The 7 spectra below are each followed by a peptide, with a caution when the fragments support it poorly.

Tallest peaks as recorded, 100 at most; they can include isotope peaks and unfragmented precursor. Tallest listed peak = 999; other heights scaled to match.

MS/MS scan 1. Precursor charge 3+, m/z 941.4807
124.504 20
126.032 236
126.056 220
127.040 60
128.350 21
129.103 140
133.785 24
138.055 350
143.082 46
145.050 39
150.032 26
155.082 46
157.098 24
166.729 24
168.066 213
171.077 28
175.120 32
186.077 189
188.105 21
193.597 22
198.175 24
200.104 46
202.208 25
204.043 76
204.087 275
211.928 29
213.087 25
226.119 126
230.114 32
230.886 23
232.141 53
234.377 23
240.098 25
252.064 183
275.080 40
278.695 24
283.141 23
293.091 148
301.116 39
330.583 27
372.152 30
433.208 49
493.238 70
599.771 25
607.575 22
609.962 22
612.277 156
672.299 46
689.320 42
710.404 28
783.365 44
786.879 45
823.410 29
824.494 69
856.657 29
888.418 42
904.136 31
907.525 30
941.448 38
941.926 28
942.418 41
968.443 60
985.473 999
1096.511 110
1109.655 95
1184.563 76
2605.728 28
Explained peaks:
- y4, 433.208
- y6 +QQ, 689.320
- y8 +AQ, 888.418
- y9 +P, 985.473
- y9^2, 493.238
- y11 +AQ, 1184.563
- b8, 824.494
- b11 +TLA, 1109.655
- y1-H2O, 129.103
- y6-NH3, 672.299
- y9-NH3, 968.443
- y10-NH3, 1096.511
- b9-H2O, 907.525
- AGN(deam)G internal, 301.116
- N(deam)GAQ internal, 372.152
Ranking:
* KPVAELSVTLAGN(deam)GAQTAQPAQQQGNDK, highly likely, 85%
* KPVAELSVTLAGNGAQ(deam)TAQPAQQQGNDK, less likely, 5%
Precursor neutral mass: 2821.420 Da

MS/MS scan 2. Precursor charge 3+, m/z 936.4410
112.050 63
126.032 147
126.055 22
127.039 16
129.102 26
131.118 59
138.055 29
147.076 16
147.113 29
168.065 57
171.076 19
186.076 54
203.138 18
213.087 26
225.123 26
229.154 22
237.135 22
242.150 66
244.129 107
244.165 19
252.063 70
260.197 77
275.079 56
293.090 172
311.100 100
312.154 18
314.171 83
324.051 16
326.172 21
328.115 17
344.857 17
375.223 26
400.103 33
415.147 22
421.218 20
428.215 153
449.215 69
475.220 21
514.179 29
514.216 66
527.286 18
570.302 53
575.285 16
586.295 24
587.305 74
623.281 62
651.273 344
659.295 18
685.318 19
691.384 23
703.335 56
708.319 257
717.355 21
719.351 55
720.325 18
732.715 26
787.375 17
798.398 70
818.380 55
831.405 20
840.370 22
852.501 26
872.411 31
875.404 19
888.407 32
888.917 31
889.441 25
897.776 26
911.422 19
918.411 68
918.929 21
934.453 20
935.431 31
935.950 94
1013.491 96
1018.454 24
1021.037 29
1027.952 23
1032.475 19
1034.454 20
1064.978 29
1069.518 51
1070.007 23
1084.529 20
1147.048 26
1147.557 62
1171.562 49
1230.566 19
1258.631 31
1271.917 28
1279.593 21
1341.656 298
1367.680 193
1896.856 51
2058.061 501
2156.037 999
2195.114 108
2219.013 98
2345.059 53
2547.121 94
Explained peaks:
- y1 +K, 147.113
- y2 +I, 260.197
- y3 +D, 375.223
- y5 +PD, 587.305
- y9, 1013.491
- y10 +A, 1084.529
- y11 +S, 1171.562
- y13 +PV, 1367.680
- y20, 2156.037
- y21^2 +H, 1147.048
- b4, 415.147
- b5 +V, 514.216
- b6 +H, 651.273
- b11^2, 586.295
- b13^2 +TS(ph), 720.325
- b15^2 +PV, 818.380
- b24, 2547.121
- y1-H2O, 129.102
- y20-H3PO4, 2058.061
- y20-H2O^2, 1069.518
- y21-H3PO4, 2195.114
- b13-H3PO4, 1341.656
- b17-H2O^2, 888.407
- a6, 623.281
- DP internal, 213.087
- VH internal, 237.135
- PDV internal, 312.154
- DPD internal, 328.115
- PDVH internal, 449.215
- y21^2 M+1, 1147.557
Ranking:
* SDPDVHPPGLRTS(ph)PVSAPSNQPDDIK selected as M+1, highly likely, 85%
* SDPDVHPPGLRT(ph)SPVSAPSNQPDDIK selected as M+1, less likely, 5%
Localization is not certain.
Precursor neutral mass: 2806.301 Da (M+1 peak)

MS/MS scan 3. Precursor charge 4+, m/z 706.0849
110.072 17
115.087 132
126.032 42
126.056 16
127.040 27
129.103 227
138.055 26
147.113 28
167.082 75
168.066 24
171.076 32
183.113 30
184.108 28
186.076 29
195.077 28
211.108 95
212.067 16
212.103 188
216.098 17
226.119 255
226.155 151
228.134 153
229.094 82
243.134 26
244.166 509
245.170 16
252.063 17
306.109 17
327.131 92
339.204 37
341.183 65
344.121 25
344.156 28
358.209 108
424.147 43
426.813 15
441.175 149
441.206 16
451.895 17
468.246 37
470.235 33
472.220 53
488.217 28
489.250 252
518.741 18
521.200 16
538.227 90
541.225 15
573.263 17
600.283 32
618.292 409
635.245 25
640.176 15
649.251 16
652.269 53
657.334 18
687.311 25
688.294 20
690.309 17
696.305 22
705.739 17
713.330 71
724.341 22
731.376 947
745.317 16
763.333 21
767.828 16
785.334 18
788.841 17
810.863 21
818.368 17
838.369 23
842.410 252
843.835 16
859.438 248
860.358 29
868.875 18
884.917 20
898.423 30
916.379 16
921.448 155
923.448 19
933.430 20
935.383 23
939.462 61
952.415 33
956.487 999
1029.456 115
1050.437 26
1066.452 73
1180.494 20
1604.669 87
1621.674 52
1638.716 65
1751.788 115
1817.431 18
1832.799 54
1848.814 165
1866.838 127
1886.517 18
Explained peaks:
- y1 +K, 147.113
- y2 +P, 244.166
- y3 +N, 358.209
- y4 +M, 489.250
- y5 +E, 618.292
- y6 +L, 731.376
- y7 +Q, 859.438
- y8 +P, 956.487
- b2 +IN, 228.134
- b9, 1029.456
- b16, 1751.788
- b17^2 +N, 933.430
- y1-H2O, 129.103
- y2-H2O, 226.155
- y3-NH3, 341.183
- y4-NH3, 472.220
- y5-H2O, 600.283
- y7-NH3, 842.410
- y8-NH3, 939.462
- y8-NH3^2, 470.235
- b2-NH3, 211.108
- b5-NH3, 541.225
- b17-NH3, 1848.814
- PN-CO internal, 184.108
- PN internal, 212.103
- NT internal, 216.098
- PQ internal, 226.119
- NN internal, 229.094
- LE internal, 243.134
- PND internal, 327.131
- PQL internal, 339.204
- NNN(deam) internal, 344.121
- NPND internal, 441.175
- PQLE internal, 468.246
- LEMN internal, 488.217
- PNPND internal, 538.227
- PNPNDN internal, 652.269
- PQLEMN internal, 713.330
- y2 M+1, 245.170
Ranking:
* INNTDKNNN(deam)GKPNPNDNPQLEMNPK, more likely than not, 65%
* INN(deam)TDKNNNGKPNPNDNPQLEMNPK, less likely, 15%
* INNTDKN(deam)NNGKPNPNDNPQLEMNPK, less likely, 10%
* INNTDKNN(deam)NGKPNPNDNPQLEMNPK, less likely, 5%
Localization is not certain.
Precursor neutral mass: 2820.310 Da

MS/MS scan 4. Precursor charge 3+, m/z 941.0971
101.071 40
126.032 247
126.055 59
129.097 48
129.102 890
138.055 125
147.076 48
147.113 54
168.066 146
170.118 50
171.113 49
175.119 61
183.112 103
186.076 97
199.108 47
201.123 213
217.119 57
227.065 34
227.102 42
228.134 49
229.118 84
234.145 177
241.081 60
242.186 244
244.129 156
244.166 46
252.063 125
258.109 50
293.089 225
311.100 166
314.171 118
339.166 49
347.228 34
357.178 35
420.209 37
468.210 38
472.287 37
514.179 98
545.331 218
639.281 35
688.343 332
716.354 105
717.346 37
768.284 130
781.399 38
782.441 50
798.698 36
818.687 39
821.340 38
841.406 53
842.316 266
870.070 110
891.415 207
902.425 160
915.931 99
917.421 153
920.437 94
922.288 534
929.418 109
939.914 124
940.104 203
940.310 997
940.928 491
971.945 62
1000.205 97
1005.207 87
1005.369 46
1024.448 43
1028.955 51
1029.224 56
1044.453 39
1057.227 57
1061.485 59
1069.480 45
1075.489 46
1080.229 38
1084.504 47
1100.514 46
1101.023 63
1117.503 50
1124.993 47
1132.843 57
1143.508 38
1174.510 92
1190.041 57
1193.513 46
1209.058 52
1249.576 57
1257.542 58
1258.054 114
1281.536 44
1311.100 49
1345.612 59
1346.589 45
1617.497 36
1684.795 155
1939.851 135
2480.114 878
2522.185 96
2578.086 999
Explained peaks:
- y1 +K, 147.113
- y2 +S, 234.145
- y3 +L, 347.228
- y5 +PT, 545.331
- y10, 1084.504
- y21^2, 1174.510
- y23 +TE, 2578.086
- b2 +IK, 242.186
- b6, 688.343
- b10, 1117.503
- b12 +EV, 1345.612
- b17, 1939.851
- y1-H2O, 129.102
- y2-NH3, 217.119
- y8-H3PO4, 782.441
- y22-H3PO4^2, 1190.041
- y23-H3PO4, 2480.114
- imm Q, 101.071
Ranking:
* IKTETDDAQDEVKM(ox)DFGPAS(ph)PTLSK selected as M+2, almost certain, 99%
Precursor neutral mass: 2820.269 Da (M+2 peak)

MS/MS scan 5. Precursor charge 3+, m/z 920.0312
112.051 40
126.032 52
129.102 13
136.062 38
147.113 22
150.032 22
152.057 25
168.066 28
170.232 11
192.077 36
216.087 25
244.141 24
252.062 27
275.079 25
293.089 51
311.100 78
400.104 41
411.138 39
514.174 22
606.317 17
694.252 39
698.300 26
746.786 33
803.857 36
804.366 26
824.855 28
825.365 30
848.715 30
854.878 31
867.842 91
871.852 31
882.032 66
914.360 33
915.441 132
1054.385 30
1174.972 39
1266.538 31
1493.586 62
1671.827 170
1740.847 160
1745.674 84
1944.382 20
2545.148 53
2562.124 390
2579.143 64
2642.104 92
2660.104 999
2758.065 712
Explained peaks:
- y1 +K, 147.113
- y5, 606.317
- y8 +PPD, 915.441
- y11 +PSS(ph), 1266.538
- y14^2 +PSR, 803.857
- b2 +SR, 244.141
- b3 +S(ph), 411.138
- b6 +PAD, 694.252
- b12^2, 746.786
- y1-H2O, 129.102
- b9-H3PO4, 1054.385
- b15-H3PO4, 1745.674
- precursor-NH3^3, 914.360
- precursor, 2758.065
- y14^2 M+1, 804.366
Ranking:
* SRS(ph)PADQYS(ph)PSRPSS(ph)PPDTTEQK, about even, 60%
* SRS(ph)PADQY(ph)SPSRPSS(ph)PPDTTEQK, less likely, 15%
* SRS(ph)PADQYS(ph)PSRPS(ph)SPPDTTEQK, less likely, 10%
Localization is not certain.
Precursor neutral mass: 2757.072 Da

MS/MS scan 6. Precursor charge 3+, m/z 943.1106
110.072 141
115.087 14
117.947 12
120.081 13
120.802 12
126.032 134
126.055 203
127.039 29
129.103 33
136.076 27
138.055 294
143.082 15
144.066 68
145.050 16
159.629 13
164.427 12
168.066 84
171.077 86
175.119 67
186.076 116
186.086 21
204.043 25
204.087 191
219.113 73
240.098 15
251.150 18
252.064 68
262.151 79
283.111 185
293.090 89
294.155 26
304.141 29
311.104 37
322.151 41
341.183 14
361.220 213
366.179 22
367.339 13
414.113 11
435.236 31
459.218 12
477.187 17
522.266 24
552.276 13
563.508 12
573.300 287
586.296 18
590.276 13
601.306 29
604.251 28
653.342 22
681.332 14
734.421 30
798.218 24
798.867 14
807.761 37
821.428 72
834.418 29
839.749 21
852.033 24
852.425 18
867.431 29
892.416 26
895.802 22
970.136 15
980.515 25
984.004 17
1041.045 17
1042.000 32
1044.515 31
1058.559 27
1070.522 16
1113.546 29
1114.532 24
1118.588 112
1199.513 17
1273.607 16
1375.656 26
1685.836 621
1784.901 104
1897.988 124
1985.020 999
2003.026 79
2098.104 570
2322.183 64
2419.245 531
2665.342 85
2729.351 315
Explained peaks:
- y1 +R, 175.119
- y2 +S, 262.151
- y3 +V, 361.220
- y5 +PD, 573.300
- y17^2, 892.416
- y20^2 +SLV, 1042.000
- y24^3, 839.749
- b2 +M(ox)Y, 311.104
- b9, 1044.515
- b16^2, 867.431
- y4-NH3, 459.218
- y14-H3PO4, 1375.656
- y17-H3PO4, 1685.836
- y18-H3PO4, 1784.901
- y19-H3PO4, 1897.988
- y20-H3PO4, 1985.020
- y21-H3PO4, 2098.104
- y23-H3PO4, 2322.183
- y24-H3PO4, 2419.245
- b2-H2O, 293.090
- b4-H2O, 477.187
- b6-CH4SO, 681.332
- b9-CH4SO, 980.515
- a2, 283.111
- GQ internal, 186.086
- HL internal, 251.150
- PSH-H2O internal, 304.141
- PSH internal, 322.151
- PSHL internal, 435.236
- PSHLS internal, 522.266
- imm H, 110.072
- imm Y, 136.076
Ranking:
* M(ox)YPSHLSLVPGRPGQPEGPAS(ph)PDVSR, almost certain, 99%
Precursor neutral mass: 2826.310 Da

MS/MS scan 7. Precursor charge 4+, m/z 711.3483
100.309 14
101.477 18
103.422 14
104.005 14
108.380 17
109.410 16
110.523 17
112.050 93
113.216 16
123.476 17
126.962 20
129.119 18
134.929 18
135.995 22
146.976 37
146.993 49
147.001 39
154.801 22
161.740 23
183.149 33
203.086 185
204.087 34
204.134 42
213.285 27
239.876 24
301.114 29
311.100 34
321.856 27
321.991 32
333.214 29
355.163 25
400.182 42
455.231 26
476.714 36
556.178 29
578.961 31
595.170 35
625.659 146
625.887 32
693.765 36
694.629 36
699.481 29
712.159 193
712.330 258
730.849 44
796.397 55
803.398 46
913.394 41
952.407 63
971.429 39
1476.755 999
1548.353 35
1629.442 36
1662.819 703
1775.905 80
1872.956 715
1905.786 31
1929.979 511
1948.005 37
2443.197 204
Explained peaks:
- y2 +GK, 204.134
- y15, 1476.755
- y16^2 +E, 803.398
- y17 +G, 1662.819
- y18 +I, 1775.905
- y19 +P, 1872.956
- y20 +G, 1929.979
- y26, 2443.197
- b3 +QGD, 301.114
- b4 +V, 400.182
- b10, 913.394
- b11-H2O, 952.407
Ranking:
* QGDVGPSGSQGPIGEP(ox)GPQGPKGP(ox)RGPDGK, less likely, 10%
* QGDVGPSGSQGPIGEP(ox)GPQGP(ox)KGPRGPDGK, less likely, 10%
* QGDVGPSGSQGPIGEP(ox)GP(ox)QGPKGPRGPDGK, less likely, 10%
* QGDVGPSGSQGPIGEP(ox)GPQGPKGPRGP(ox)DGK, less likely, 5%
Localization is not certain.
Precursor neutral mass: 2841.364 Da

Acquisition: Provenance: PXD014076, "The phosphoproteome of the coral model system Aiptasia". The sample is from Exaiptasia diaphana. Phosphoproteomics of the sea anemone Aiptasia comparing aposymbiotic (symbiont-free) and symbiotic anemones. The peptides come from proteins digested with trypsin. Where isotope peaks gave a fragment's charge, it was converted to its singly charged m/z.